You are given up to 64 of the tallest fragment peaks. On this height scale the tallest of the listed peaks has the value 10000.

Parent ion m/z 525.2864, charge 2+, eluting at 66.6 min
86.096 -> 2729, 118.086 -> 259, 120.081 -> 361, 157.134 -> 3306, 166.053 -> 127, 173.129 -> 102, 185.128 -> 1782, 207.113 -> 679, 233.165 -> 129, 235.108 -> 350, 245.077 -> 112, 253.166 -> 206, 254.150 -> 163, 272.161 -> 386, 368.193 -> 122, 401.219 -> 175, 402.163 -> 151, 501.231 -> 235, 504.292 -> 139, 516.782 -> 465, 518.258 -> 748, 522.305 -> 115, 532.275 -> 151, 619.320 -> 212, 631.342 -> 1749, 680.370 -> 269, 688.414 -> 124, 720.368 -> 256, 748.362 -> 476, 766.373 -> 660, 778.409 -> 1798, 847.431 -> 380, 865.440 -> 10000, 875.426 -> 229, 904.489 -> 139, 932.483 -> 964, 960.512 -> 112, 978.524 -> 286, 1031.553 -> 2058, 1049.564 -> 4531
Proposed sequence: ALSFIRDEV
Confidence: 0.99
PTMs: none
Elemental formula: C47H76N12O15
Monoisotopic mass: 1048.5553 Da
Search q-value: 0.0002
Protein: Nck-associated protein 1-like (NCKAP1L, P55160)
Location: 372-380
Organism: Homo sapiens
Order taken from the database: D7-E8
Peak labels:
86.096 -> 2729 imm(L/I), 118.086 -> 259 y1, 120.081 -> 361 imm(F), 157.134 -> 3306 a2, 166.053 -> 127 ?, 173.129 -> 102 ?, 185.128 -> 1782 b2, 207.113 -> 679 internal-SF-CO, 233.165 -> 129 ?, 235.108 -> 350 internal-SF, 245.077 -> 112 internal-DE, 253.166 -> 206 ?, 254.150 -> 163 b3-H2O, 272.161 -> 386 b3, 368.193 -> 122 ?, 401.219 -> 175 b4-H2O, 402.163 -> 151 ?, 501.231 -> 235 y4-NH3, 504.292 -> 139 internal-SFIR, 516.782 -> 465 ?, 518.258 -> 748 y4, 522.305 -> 115 ?, 532.275 -> 151 ?, 619.320 -> 212 ?, 631.342 -> 1749 y5, 680.370 -> 269 ?, 688.414 -> 124 b6, 720.368 -> 256 ?, 748.362 -> 476 ?, 766.373 -> 660 ?, 778.409 -> 1798 y6, 847.431 -> 380 y7-H2O, 865.440 -> 10000 y7, 875.426 -> 229 ?, 904.489 -> 139 a8, 932.483 -> 964 b8, 960.512 -> 112 y8-H2O, 978.524 -> 286 y8, 1031.553 -> 2058 ?, 1049.564 -> 4531 parent

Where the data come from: Sample species: Homo sapiens. These are peptides measured without any protease digest. Note that the instrument was Orbitrap Fusion.